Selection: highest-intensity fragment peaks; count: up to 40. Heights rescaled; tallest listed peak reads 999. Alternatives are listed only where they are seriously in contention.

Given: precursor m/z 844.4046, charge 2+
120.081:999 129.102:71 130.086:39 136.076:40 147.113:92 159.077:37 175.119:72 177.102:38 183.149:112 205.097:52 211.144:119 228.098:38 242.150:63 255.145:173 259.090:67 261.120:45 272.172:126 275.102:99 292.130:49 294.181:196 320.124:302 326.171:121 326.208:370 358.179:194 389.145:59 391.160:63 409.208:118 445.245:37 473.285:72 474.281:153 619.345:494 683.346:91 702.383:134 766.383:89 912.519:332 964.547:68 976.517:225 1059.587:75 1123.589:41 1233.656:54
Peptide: DGFASSFPIM[Oxidation]PLDFK
Chance of being right: 0.99
PTMs: oxidation on M10
Chemical formula: C79H114N16O23S
Calculated monoisotopic mass: 1686.7963 Da
Error: -1.0 ppm
Bond coverage: 9 of 14
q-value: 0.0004
Precursor neutral mass: 1686.795 Da
Ions assigned:
120.081 999 imm F
129.102 71 y1-H2O
130.086 39 y1-NH3
136.076 40 n/a
147.113 92 y1
159.077 37 internal AS
175.119 72 n/a
177.102 38 internal GF-CO
183.149 112 internal PI-CO
205.097 52 internal GF
211.144 119 internal PI
228.098 38 n/a
242.150 63 n/a
255.145 173 n/a
259.090 67 n/a
261.120 45 n/a
272.172 126 n/a
275.102 99 n/a
292.130 49 a3
294.181 196 y2
320.124 302 b3
326.171 121 internal PLD
326.208 370 n/a
358.179 194 internal PIM[Oxidation]
389.145 59 n/a
391.160 63 b4
409.208 118 y3
445.245 37 internal SFPI
473.285 72 n/a
474.281 153 n/a
619.345 494 y5
683.346 91 internal PIM[Oxidation]PLD
702.383 134 y6-CH4SO
766.383 89 y6
912.519 332 y8-CH4SO
964.547 68 n/a
976.517 225 y8
1059.587 75 y9-CH4SO
1123.589 41 y9
1233.656 54 y11-CH4SO

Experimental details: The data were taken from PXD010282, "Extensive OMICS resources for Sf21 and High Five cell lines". Species listed for the study: Spodoptera frugiperda and Trichoplusia ni. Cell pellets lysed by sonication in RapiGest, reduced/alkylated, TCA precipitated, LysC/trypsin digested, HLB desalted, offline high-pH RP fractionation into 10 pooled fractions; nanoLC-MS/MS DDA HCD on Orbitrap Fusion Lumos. The proteins underwent trypsin digestion. These are deconvoluted peaks, so an ion of higher charge, the precursor included, can appear at its 1+ m/z.